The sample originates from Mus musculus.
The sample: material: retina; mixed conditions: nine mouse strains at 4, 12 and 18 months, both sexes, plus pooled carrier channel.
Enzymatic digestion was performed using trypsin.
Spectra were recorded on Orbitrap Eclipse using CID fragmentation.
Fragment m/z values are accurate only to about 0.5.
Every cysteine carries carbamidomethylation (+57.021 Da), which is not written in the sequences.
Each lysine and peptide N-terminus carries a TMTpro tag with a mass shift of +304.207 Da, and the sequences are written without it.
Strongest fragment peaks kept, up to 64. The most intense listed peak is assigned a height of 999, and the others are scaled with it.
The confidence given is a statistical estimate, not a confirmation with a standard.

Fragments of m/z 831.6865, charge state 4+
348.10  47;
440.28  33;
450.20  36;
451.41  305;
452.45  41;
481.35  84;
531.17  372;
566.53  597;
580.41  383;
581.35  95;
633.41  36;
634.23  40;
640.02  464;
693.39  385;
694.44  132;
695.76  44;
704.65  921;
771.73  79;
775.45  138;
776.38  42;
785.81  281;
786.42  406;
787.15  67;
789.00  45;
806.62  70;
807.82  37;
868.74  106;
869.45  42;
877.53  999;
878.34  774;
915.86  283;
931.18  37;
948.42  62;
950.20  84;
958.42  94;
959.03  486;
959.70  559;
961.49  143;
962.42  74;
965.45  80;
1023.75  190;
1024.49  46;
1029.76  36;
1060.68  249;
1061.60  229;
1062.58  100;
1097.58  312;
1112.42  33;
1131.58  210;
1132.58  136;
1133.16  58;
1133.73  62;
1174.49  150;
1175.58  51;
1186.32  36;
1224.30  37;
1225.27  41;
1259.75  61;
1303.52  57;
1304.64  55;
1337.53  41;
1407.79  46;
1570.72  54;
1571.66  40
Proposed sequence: VENGAWVAFEYPDFQGQQFILEK - near certain
Modifications: only the fixed ones | Formula: C144[13C]14H229N31[15N]4O43 | Calculated mass: 3322.7160 Da | Bonds covered: 15 of 22 | From protein: Beta-crystallin A2 (Cryba2, Q9JJV1) | Species: Mus musculus | Measured neutral mass: 3322.717 Da
Explained peaks: 451.41 -> y1+, 452.45 -> y1+ isotope, 481.35 -> b6++, 566.53 -> b8++, 580.41 -> y2+, 581.35 -> y2+ isotope, 640.02 -> b9++, 693.39 -> y3+, 694.44 -> y3+ isotope, 704.65 -> b4+ or b10++, 771.73 -> y10++, 775.45 -> b5+, 776.38 -> b5+ isotope, 785.81 -> b11++, 806.62 -> y4+, 868.74 -> y12-H2O++, 877.53 -> y12++, 950.20 -> y13-H2O++, 959.03 -> y13++, 961.49 -> b6+, 962.42 -> b6+ isotope, 965.45 -> b14++, 1023.75 -> y14++, 1029.76 -> b15++, 1060.68 -> b7+, 1131.58 -> b8+, 1186.32 -> b18++, 1259.75 -> b19++, 1407.79 -> b10+, 1570.72 -> b11+, 1571.66 -> b11+ isotope